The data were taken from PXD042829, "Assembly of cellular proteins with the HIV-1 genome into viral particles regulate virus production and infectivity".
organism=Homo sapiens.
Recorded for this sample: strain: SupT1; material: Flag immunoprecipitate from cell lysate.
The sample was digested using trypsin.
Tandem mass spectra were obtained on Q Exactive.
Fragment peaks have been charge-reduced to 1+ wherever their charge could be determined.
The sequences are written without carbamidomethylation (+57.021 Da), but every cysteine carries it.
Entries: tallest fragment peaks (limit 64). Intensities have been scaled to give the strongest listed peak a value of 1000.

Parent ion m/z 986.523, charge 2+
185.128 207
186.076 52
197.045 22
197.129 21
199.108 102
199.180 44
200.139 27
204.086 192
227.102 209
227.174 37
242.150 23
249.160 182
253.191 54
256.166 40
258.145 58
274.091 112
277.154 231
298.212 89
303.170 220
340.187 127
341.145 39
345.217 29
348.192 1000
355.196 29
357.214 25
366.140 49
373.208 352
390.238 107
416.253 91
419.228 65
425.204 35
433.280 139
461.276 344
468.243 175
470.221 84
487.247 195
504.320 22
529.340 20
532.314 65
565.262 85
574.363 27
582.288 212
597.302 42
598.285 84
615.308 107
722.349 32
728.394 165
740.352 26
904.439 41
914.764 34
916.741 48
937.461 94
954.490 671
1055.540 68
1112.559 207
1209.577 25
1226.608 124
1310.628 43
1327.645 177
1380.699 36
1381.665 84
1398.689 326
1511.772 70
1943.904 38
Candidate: ALYLIATNGTPELQNPEK 99%
Mods: none | Formula: C88H142N22O29 | Calculated monoisotopic mass: 1971.0313 Da | Share of listed intensity explained: 81% | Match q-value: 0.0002 | Neutral mass: 1971.031 Da | Stretches of unproven order: A1-L2, P11-E12, P16-K18
Ion assignments: 185.128: b2, 199.108: int(TP), 199.180: int(LI-CO), 227.102: int(PE), 227.174: int(LI), 242.150: int(LQ), 249.160: int(LY-CO), 258.145: y2-H2O, 277.154: int(LY), 298.212: int(LIA), 340.187: int(PEL), 341.145: int(NPE), 348.192: b3, 355.196: y3-H2O, 373.208: y3, 390.238: int(LYL), 433.280: a4, 461.276: b4, 468.243: int(PELQ), 470.221: y4-NH3, 487.247: y4, 574.363: b5, 582.288: int(PELQN), 597.302: y5-H2O, 598.285: y5-NH3, 615.308: y5, 728.394: y6, 937.461: y8-NH3, 954.490: y8, 1055.540: y9, 1112.559: y10, 1209.577: y11-NH3, 1226.608: y11, 1310.628: y12-NH3, 1327.645: y12, 1381.665: y13-NH3, 1398.689: y13, 1511.772: y14